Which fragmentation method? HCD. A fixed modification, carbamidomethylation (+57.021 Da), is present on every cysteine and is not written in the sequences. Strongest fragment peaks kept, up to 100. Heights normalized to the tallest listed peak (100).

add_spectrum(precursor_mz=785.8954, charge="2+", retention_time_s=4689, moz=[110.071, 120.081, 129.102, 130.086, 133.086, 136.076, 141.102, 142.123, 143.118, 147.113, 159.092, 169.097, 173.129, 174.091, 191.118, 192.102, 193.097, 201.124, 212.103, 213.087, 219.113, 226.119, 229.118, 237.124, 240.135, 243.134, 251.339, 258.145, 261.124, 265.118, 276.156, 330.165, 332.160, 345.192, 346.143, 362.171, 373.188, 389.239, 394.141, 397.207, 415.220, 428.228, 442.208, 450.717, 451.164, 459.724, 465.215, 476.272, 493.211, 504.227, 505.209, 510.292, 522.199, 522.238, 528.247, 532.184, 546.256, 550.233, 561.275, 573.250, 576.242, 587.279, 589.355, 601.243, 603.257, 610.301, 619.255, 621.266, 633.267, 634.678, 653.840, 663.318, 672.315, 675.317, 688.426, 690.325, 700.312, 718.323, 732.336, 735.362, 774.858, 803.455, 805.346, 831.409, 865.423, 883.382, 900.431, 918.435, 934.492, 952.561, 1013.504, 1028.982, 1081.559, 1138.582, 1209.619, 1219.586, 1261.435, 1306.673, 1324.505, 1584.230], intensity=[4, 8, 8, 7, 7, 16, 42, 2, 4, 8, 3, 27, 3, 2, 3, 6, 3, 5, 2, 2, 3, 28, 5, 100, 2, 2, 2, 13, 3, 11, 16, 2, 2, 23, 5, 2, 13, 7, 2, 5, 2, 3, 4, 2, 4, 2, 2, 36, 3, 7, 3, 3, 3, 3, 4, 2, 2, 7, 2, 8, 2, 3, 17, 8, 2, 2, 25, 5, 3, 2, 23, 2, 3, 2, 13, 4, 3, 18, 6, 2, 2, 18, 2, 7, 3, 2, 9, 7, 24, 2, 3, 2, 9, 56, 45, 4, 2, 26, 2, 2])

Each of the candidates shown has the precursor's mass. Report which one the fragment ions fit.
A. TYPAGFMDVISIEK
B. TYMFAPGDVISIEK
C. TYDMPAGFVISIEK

Answer: A (TYPAGFMDVISIEK).

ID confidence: 99%
Fragment matches: 120.081 imm. F | 129.102 y1-H2O | 130.086 y1-NH3 | 136.076 imm. Y | 141.102 internal-PA-CO | 147.113 y1 | 169.097 internal-PA | 173.129 internal-IS-CO | 201.124 internal-IS | 226.119 internal-PAG | 237.124 a2 | 243.134 internal-IE | 258.145 y2-H2O | 261.124 internal-YP | 265.118 b2 | 276.156 y2 | 330.165 internal-SIE | 332.160 internal-YPA | 346.143 internal-MDV | 362.171 b3 | 373.188 internal-PAGF | 389.239 y3 | 394.141 internal-FMD | 415.220 internal-DVIS | 451.164 internal-GFMD | 476.272 y4 | 493.211 internal-FMDV | 504.227 internal-PAGFM | 589.355 y5 | 619.255 internal-PAGFMD | 653.840 y12 2+ | 688.426 y6 | 803.455 y7 | 934.492 y8 | 1081.559 y9 | 1138.582 y10 | 1209.619 y11 | 1306.673 y12